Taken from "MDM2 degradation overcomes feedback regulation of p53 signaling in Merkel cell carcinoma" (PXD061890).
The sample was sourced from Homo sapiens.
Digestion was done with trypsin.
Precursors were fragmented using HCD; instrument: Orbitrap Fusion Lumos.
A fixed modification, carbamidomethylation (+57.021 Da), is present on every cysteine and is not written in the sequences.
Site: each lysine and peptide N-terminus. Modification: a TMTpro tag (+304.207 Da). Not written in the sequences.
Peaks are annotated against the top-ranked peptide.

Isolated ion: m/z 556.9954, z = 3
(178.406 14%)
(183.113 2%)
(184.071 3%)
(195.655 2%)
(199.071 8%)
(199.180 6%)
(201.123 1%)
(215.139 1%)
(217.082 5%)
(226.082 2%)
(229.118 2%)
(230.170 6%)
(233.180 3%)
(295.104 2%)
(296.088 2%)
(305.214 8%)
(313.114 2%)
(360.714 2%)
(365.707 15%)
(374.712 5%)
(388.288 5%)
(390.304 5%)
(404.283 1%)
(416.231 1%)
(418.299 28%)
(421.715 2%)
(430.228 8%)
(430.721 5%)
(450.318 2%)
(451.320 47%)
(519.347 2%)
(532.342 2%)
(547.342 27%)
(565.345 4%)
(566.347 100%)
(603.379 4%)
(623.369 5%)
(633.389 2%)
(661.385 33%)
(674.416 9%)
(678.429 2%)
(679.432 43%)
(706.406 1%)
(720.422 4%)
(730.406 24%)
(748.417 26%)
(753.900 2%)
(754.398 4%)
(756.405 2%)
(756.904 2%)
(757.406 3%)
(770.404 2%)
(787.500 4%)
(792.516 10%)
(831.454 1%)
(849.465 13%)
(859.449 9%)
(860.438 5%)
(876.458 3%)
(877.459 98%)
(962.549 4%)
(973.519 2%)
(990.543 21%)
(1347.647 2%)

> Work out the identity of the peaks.
* 451.320 = y1
* 566.347 = y2
* 679.432 = y3
* 792.516 = y4
* 418.299 = b1
* 547.342 = b2
* 661.385 = b3
* 748.417 = b4
* 877.459 = b5
* 990.543 = b6
* 730.406 = b4-18
* 859.449 = b5-18
* 860.438 = b5-17
* 973.519 = b6-17
* 390.304 = a1
* 519.347 = a2
* 633.389 = a3
* 720.422 = a4
* 849.465 = a5
* 962.549 = a6
* 199.071 = internal SE-18
* 201.123 = internal LD-28
* 217.082 = internal SE
* 229.118 = internal LD
* 305.214 = cleaved tag

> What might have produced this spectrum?
IENSELLDK (0.99)